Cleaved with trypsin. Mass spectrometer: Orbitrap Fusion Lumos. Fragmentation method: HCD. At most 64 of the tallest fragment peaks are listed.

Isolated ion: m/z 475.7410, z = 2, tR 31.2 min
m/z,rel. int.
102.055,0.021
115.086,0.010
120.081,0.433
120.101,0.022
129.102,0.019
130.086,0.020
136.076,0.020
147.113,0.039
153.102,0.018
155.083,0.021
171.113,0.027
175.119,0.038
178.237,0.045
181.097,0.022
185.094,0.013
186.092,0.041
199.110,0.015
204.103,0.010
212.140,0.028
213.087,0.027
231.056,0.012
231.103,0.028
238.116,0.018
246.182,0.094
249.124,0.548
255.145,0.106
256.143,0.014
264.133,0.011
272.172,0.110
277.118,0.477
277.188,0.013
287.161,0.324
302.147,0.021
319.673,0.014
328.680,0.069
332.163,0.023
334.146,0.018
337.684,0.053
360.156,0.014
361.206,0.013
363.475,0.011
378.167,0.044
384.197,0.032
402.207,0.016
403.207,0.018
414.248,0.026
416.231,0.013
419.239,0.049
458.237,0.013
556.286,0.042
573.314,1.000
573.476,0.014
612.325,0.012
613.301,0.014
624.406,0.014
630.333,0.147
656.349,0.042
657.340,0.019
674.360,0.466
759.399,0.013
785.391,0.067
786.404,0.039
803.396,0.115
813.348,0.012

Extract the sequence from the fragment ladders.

With m/z 475.7410 and charge 2+, the precursor has a neutral mass of 949.467 Da.

From the C-terminus, the y series, with water plus one proton (19.018) as its origin:
y1 175.119: +156.101 = R
y2 272.172: +97.053 = P
y3 419.239: +147.067 = F
y5 573.314: +154.075 = a gap that may be G + P (this step gives no order)
y6 674.360: +101.046 = T
y7 803.396: +129.036 = E
Interval from the last y ion to the full peptide (MH+): 147.08 = F

b fragments, read from the N-terminus, starting with one proton (1.007):
b2 277.118: +276.111 = a gap that may be E + F (this step gives no order)
b3 378.167: +101.049 = T

Combined: FET[154.075 Da]FPR. These steps give only the mass of each gap.

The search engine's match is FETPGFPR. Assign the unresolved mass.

154.075 Da is PG, whose residues add up to 154.074.
The whole peptide comes to 949.466 Da, against 949.467 measured.

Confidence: 0.99
Explained peaks:
- 102.055: Imm-E
- 120.081: Imm-F
- 155.083: int. PG
- 175.119: y1
- 249.124: a2
- 255.145: y2-NH3
- 272.172: y2
- 277.118: b2
- 287.161: y5++
- 302.147: int. PGF
- 328.680: y6-H2O++
- 337.684: y6++
- 360.156: b3-H2O
- 378.167: b3
- 402.207: y7++
- 419.239: y3
- 556.286: y5-NH3
- 573.314: y5
- 656.349: y6-H2O
- 657.340: y6-NH3
- 674.360: y6
- 785.391: y7-H2O
- 803.396: y7